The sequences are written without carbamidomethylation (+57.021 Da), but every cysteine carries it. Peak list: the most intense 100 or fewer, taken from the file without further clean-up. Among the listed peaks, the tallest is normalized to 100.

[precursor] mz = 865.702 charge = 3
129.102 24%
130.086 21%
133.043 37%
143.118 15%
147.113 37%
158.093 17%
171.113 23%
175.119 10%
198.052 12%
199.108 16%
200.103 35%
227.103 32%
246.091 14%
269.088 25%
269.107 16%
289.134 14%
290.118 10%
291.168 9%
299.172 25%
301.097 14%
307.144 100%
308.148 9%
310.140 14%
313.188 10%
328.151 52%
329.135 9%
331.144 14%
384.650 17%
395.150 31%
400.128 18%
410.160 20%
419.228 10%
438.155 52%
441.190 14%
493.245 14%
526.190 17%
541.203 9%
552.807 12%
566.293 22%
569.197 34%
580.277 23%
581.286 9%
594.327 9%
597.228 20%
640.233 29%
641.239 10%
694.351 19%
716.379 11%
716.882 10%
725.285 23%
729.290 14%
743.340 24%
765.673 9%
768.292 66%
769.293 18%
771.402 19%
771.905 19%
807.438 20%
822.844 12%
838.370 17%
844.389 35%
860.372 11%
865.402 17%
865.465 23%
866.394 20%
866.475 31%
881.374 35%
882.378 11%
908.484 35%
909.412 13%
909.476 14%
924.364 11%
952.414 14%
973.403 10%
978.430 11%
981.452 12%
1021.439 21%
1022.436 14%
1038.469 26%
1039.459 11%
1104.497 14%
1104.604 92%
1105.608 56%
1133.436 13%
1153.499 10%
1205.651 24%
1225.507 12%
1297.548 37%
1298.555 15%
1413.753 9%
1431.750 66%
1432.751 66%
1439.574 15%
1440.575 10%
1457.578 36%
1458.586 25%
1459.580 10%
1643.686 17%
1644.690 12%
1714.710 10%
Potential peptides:
* [+43.0058]-PCHMAQLASVCGSDGHTYSSVCK, 0.99
Modified residues: carbamylation on the N-terminus
Explained intensity: 49%
Backbone bonds with an ion: 18 of 22
Protein's organism: Homo sapiens
Neutral mass: 2594.084 Da
Fragment matches: 129.102 = y1-H2O, 130.086 = y1-NH3, 133.043 = imm. C(cam), 147.113 = y1, 200.103 = int(AQ), 269.107 = int(HM), 289.134 = y2-H2O, 290.118 = y2-NH3, 301.097 = b2, 307.144 = y2, 308.148 = y2 isotope, 313.188 = int(AQL), 331.144 = int(MAQ), 384.650 = b6++, 410.160 = a3, 438.155 = b3, 441.190 = b7++, 493.245 = y4, 541.203 = a4, 569.197 = b4, 580.277 = y5, 581.286 = y5 isotope, 640.233 = b5, 641.239 = b5 isotope, 729.290 = y13++, 743.340 = y6, 765.673 = y21+++, 768.292 = b6, 769.293 = b6 isotope, 844.389 = y7, 881.374 = b7, 882.378 = b7 isotope, 952.414 = b8, 978.430 = y18++, 981.452 = y8, 1021.439 = b9-H2O, 1022.436 = b9-H2O isotope, 1038.469 = y9, 1153.499 = y10, 1297.548 = y12, 1298.555 = y12 isotope, 1439.574 = y13-H2O, 1440.575 = y13-H2O isotope, 1457.578 = y13, 1458.586 = y13 isotope, 1459.580 = y13 2nd isotope, 1643.686 = y15, 1644.690 = y15 isotope, 1714.710 = y16

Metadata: The material is from Homo sapiens. Recorded for this sample: clinical group: histologically normal; time: adult; material: CD4+ T cells; extract: basic reversed-phase peptide fractionation; method: basic reversed-phase fractionation, LTQ Orbitrap Elite; fraction: 10. The enzyme used for digestion was trypsin. Peptides were fragmented with HCD.